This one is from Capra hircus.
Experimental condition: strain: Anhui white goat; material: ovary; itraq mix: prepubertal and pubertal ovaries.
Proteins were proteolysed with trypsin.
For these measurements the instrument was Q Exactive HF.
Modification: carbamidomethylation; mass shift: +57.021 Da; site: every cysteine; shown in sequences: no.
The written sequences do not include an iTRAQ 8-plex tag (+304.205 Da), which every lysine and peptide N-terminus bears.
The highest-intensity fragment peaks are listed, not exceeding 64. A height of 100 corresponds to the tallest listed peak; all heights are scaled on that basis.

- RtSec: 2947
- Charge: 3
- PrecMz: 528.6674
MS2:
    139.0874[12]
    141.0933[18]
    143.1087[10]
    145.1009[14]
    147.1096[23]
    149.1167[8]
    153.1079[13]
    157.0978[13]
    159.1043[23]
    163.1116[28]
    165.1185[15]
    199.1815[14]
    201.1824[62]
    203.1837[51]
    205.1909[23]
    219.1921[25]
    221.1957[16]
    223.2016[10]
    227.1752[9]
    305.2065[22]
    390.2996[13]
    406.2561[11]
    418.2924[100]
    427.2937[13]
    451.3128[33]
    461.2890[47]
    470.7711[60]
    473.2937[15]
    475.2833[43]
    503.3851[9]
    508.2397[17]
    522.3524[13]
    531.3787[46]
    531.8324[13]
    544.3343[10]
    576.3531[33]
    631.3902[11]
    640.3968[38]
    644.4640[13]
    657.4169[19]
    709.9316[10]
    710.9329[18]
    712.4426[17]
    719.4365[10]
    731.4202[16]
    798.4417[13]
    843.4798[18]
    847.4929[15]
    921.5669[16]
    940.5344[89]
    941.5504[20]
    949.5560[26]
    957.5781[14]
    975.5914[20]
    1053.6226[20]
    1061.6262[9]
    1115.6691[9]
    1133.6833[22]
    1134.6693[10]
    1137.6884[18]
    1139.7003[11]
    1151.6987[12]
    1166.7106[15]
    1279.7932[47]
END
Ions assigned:
451.31: y(1) +K
940.53: y(5)
470.77: y(5)++
1053.62: y(6) +L
1166.71: y(7) +L
418.29: b(1) +L
531.38: b(2) +L
644.46: b(3) +L
1133.68: b(7)
1115.67: b(7)-H2O
390.30: a(1)
503.39: a(2)
Interpretation: LLLDNFLK
Probability: 80%
Lower-ranked matches: anything else (prob. 20%)